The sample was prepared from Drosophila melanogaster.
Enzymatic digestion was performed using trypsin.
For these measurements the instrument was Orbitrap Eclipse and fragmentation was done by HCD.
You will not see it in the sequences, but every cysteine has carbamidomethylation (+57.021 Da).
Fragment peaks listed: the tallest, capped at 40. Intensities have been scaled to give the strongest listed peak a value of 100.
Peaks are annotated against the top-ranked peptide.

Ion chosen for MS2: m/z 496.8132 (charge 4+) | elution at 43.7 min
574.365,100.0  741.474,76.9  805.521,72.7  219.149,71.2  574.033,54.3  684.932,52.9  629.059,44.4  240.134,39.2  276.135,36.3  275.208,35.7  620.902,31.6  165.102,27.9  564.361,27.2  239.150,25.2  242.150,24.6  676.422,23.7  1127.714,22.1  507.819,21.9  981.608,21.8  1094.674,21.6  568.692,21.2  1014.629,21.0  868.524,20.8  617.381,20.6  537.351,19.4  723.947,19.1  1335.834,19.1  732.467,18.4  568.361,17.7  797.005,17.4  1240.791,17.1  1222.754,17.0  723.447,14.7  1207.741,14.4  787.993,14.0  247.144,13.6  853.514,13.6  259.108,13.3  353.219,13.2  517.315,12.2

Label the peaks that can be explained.
y2+ = 275.208, y8+ = 1014.629, y8++ = 507.819, y9+ = 1127.714, y9++ = 564.361, y10+ = 1240.791, y10++ = 620.902, y11++ = 684.932, y12++ = 741.474, y13++ = 805.521, y13+++ = 537.351, y15+++ = 629.059, b2+ = 247.144, y11-NH3++ = 676.422, y12-H2O++ = 732.467, y13-NH3++ = 797.005, a2+ = 219.149, int(IQ) = 242.150, int(FQ) = 276.135, int(FQKI) = 517.315

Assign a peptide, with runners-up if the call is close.
VFQKIQIILVRELEKK 0.99

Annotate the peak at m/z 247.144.
Peak at m/z 247.144, assigned b2+: the first 2 residues (VF), charge 1+.

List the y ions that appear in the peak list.
y2, y8, y9, y10, y11, y12, y13 and y15.

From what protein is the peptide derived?
Small ribosomal subunit protein eS7 (RpS7, Q9VA91), residues 69 to 84 (shared; other genes: 1).